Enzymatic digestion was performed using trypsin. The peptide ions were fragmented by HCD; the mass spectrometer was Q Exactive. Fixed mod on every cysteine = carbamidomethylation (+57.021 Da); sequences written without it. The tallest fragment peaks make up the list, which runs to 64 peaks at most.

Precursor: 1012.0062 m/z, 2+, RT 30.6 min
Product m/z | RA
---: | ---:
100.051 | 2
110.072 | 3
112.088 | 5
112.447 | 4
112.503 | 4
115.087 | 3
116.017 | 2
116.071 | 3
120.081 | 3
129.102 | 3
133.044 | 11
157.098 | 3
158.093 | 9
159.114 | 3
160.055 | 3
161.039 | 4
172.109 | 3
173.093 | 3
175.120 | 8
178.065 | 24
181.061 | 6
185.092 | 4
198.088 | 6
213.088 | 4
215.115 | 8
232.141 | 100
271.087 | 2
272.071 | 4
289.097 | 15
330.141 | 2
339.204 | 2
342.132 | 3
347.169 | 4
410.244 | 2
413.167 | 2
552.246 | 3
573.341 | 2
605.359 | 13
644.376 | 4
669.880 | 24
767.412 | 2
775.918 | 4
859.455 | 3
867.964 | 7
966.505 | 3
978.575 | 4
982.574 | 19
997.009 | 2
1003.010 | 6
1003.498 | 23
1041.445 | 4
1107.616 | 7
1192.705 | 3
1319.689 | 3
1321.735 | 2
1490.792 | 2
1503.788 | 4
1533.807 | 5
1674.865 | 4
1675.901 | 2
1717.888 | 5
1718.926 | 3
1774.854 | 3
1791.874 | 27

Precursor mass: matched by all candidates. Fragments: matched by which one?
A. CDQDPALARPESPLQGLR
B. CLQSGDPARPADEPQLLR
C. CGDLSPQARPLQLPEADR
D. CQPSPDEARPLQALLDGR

CQPSPDEARPLQALLDGR, choice D.

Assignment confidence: near certain
Fragment ions: y2+ (232.141), b16+ (1791.874), y12++ (669.880), p-NH3++ (1003.498), y9+ (982.574), b2+ (289.097), y11++ (605.359), a1+ (133.044), y1-NH3+ (158.093), y1+ (175.120), y2-NH3+ (215.115), y16++ (867.964), p-H2O++ (1003.010), y14-NH3+ (1533.807), R-NH3 immonium (112.088), y16-NH3+ (1717.888), int PS (185.092), int PD (213.088), y3+ (347.169), y14++ (775.918), b2-NH3+ (272.071), b9+ (1041.445), y6+ (644.376), int PDE (342.132), b16-NH3+ (1774.854), y16-NH3++ (859.455), int PS-CO (157.098), y5+ (573.341), int PLQ (339.204), y14-NH3++ (767.412), b2-H2O+ (271.087), y12-NH3+ (1321.735), y3-NH3+ (330.141), int PLQA (410.244), int PDEA (413.167)